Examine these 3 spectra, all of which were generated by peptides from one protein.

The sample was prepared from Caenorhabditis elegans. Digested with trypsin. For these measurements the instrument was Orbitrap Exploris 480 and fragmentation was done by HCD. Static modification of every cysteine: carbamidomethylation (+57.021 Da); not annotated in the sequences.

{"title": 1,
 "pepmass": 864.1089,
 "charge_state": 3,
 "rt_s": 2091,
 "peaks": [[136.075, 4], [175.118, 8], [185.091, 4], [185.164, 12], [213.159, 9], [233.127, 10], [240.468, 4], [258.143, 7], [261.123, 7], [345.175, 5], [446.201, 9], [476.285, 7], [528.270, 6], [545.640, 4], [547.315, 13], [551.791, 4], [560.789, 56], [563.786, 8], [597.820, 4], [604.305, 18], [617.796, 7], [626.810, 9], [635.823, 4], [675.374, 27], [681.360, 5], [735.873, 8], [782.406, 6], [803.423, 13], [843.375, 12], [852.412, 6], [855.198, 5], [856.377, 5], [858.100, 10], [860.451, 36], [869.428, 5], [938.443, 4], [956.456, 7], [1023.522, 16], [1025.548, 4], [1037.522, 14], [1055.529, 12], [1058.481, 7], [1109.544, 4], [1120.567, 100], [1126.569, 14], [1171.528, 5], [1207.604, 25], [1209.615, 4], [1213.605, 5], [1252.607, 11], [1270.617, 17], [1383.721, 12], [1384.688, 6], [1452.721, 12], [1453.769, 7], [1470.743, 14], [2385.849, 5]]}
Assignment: IVTETHTSSVASGLSPYGQGAASTIR
Certainty: secure, 99%
Other possibilities: none
Fragment annotation:
1120.567 y11
560.789 y11^2+
860.451 y9
675.374 y7
1207.604 y12
604.305 y12^2+
1270.617 b13
1023.522 y10
1037.522 b10-18
1126.569 b11
1470.743 b15
803.423 y8
547.315 y5
1452.721 b15-18
1383.721 b14
1055.529 b10
185.164 a2
1252.607 b13-18
858.100 parent-18^3+
233.127 int. PY-28
626.810 b13-18^2+
213.159 b2
446.201 int. PYGQ
563.786 b11^2+
175.118 y1
735.873 b15^2+
956.456 b9
258.143 int. SVA
476.285 y4
261.123 int. PY
528.270 b10^2+
782.406 b7
869.428 b8
345.175 int. SSVA
681.360 b6
1213.605 b12
185.091 int. SP
635.823 b13^2+
551.791 y11-18^2+
136.075 imm. Y
938.443 b9-18

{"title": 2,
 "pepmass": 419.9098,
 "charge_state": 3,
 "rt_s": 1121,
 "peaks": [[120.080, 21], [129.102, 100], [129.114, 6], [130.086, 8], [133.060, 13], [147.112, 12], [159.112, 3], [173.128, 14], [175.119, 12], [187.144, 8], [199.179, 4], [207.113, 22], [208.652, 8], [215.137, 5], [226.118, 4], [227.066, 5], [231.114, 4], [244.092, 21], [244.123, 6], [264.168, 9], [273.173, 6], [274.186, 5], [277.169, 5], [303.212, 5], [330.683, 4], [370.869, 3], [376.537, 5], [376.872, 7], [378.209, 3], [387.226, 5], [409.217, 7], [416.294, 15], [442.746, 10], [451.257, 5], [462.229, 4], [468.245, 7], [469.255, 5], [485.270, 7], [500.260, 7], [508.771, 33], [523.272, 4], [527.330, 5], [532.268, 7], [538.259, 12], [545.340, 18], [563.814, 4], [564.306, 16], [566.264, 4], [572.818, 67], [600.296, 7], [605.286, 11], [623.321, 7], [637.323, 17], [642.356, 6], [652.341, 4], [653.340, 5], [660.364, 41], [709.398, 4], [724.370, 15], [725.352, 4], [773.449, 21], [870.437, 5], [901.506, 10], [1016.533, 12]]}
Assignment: IKDQLDELRK
Certainty: secure, 99%
Other possibilities: none
Fragment annotation:
129.102 y1-18
572.818 y9^2+
660.364 y5
508.771 y8^2+
773.449 y6
244.092 int. DQ
545.340 y4
564.306 y9-17^2+
416.294 y3
147.112 y1
1016.533 y8
901.506 y7
442.746 y7-17^2+
264.168 y4-18^2+
208.652 y3^2+
130.086 y1-17
468.245 b4-17
485.270 b4
500.260 y8-17^2+
642.356 y5-18
129.114 imm. R
273.173 y4^2+
527.330 y4-18
387.226 y6^2+
303.212 y2
469.255 b8-18^2+
451.257 y7^2+
563.814 y9-18^2+
330.683 y5^2+

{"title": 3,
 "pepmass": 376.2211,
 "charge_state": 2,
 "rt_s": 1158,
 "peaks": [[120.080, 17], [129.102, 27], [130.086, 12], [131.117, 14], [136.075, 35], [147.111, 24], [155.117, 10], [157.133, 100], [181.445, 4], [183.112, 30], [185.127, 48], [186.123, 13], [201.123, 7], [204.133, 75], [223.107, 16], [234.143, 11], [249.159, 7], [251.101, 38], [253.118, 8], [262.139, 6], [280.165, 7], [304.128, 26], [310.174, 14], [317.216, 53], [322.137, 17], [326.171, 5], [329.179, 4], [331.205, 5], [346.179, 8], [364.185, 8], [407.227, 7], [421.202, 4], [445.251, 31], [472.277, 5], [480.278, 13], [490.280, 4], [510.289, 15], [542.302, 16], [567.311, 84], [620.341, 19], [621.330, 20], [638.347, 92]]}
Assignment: LASYIGK
Certainty: secure, 99%
Other possibilities: none
Fragment annotation:
157.133 a2
638.347 y6
567.311 y5
204.133 y2
317.216 y3
185.127 b2
251.101 int. SY
136.075 imm. Y
129.102 y1-18
304.128 int. ASY-18
147.111 y1
620.341 y6-18
322.137 int. ASY
223.107 int. SY-28
186.123 y2-18
480.278 y4
130.086 y1-17
364.185 int. SYI
421.202 int. SYIG

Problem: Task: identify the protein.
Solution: Intermediate filament protein ifa-3 (ifa-3, Q21065).

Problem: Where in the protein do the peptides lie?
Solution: IVTETHTSSVASGLSPYGQGAASTIR (40-65), LASYIGK (82-88), IKDQLDELRK (149-158).

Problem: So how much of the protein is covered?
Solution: The sequence coverage is 43 of 581 residues, equal to 7%.